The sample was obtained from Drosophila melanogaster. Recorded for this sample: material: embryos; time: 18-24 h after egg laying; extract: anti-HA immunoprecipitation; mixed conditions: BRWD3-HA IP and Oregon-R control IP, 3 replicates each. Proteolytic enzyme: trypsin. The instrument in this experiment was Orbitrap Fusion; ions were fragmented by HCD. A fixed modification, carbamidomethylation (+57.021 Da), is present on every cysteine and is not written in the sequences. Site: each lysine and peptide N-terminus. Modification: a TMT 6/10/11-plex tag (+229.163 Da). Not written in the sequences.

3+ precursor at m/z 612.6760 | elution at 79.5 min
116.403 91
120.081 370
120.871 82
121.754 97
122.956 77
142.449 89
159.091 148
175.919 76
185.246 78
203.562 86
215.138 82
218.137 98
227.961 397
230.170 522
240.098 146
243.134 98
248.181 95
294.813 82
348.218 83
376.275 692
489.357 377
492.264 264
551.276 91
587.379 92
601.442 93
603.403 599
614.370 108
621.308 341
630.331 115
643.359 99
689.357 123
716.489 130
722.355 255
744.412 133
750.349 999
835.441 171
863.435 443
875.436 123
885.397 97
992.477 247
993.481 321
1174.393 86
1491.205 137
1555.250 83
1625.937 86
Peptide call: FDEELEQINLK
ID confidence: 99%
PTMs: only the fixed ones; Precursor mass error: -1.1 ppm; Intensity explained: 61%; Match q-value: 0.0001; Observed mass: 1835.006 Da
Assignments: 120.08 F immonium; 215.14 int(EL-CO); 230.17 intact tag; 243.13 int(EL); 376.28 y1; 489.36 y2; 492.26 b2; 603.40 y3; 621.31 b3; 716.49 y4; 722.36 a4; 750.35 b4; 835.44 a5; 863.44 b5; 992.48 b6